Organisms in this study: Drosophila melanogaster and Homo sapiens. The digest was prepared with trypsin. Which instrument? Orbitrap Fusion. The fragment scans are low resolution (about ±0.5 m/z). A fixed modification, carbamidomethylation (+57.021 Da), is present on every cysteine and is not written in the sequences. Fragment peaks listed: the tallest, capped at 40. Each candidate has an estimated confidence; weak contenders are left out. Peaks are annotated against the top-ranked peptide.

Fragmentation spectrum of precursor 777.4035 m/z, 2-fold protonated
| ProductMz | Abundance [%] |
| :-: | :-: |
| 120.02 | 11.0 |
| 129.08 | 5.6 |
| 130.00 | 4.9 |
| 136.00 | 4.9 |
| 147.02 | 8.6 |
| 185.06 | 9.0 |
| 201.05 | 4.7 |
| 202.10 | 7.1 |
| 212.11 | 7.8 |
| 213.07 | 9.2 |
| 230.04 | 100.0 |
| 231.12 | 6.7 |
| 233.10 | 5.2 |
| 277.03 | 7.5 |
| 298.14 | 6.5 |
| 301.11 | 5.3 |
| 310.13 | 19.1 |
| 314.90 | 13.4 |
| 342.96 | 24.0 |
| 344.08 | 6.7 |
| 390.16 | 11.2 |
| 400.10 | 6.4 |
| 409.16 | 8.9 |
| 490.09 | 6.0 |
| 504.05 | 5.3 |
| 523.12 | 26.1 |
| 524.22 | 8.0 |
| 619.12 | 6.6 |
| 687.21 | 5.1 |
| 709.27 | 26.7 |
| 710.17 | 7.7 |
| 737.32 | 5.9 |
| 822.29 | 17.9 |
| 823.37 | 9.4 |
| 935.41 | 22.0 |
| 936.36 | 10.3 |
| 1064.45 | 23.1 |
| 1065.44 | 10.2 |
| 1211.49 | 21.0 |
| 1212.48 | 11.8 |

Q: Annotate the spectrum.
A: 230.04 b2, 709.27 y5, 523.12 y4, 342.96 b3, 1064.45 y8, 935.41 y7, 1211.49 y9, 310.13 y2, 822.29 y6, 1212.48 y9 iso1, 120.02 imm(F), 936.36 y7 iso1, 1065.44 y8 iso1, 823.37 y6 iso1, 213.07 b2-NH3, 409.16 y3, 147.02 y1, 524.22 y4 iso1, 212.11 b2-H2O, 710.17 y5 iso1, 202.10 a2, 619.12 b5, 490.09 b4, 129.08 y1-H2O, 136.00 imm(Y)

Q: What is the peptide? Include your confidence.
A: DNIFELLWNVYK 0.99

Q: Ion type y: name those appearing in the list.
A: y1, y2, y3, y4, y5, y6, y7, y8 and y9.

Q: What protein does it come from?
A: Sosondowah, isoform G (sowah, B7Z0B0, Drosophila melanogaster), residues 362 to 373.